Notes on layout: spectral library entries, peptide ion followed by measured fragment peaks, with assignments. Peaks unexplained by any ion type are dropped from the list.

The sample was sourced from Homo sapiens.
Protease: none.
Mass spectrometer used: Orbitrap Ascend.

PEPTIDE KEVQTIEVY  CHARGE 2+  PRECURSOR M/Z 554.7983
136.0758	32	Imm-Y
182.0814	54	y1
201.1235	6	int EV-CO
229.1185	3	int EV
240.1348	3	b2-H2O
243.1345	4	int IE
281.1499	19	y2
344.1826	3	int TIE
357.2126	5	b3
468.2455	5	b4-NH3
485.2732	4	b4
568.3094	10	b5-H2O
586.3202	15	b5
671.4091	6	a6
681.3928	6	b6-H2O
682.3807	4	b6-NH3
699.4042	23	b6
800.4520	5	a7
810.4374	9	b7-H2O
811.4258	10	b7-NH3
828.4471	100	b7
899.5189	5	a8
909.5055	13	b8-H2O
910.4973	7	b8-NH3
927.5153	55	b8
Assignment confidence: almost certain

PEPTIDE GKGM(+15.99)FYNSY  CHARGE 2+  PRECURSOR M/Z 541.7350
120.0808	16	Imm-F
136.0758	100	Imm-Y
182.0814	65	y1
186.1241	21	b2
269.1135	36	y2
537.2493	14	b5
700.3155	25	b6
814.3548	44	b7
901.3914	26	b8
Assignment confidence: almost certain

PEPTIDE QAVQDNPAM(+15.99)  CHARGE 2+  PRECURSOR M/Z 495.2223
166.0533	98	y1
173.0928	14	y2-CH4SO
200.1035	9	b2
237.0901	17	y2
270.1454	14	y3-CH4SO
299.1715	16	b3
334.1441	55	y3
358.1364	13	int QDN
638.2911	43	b6-H2O
639.2746	18	b6-NH3
656.2973	100	b6
790.3428	13	y7
824.3871	14	b8
Assignment confidence: almost certain

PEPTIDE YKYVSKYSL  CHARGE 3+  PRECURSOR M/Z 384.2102
132.1020	7	y1
136.0759	100	Imm-Y
216.1346	17	int SK
219.1341	5	y2
223.1079	5	int YS-CO
251.1035	4	int YS
274.1555	3	b2-H2O
275.1394	5	b2-NH3
292.1661	14	b2
361.1874	7	int SKY-H2O
379.1981	9	int SKY
437.2199	4	b3-H2O
455.2297	15	b3
466.2301	7	int SKYS
478.2686	4	int KYVS
510.2932	8	y4
597.3246	17	y5
623.3195	7	b5-H2O
641.3287	5	b5
Assignment confidence: almost certain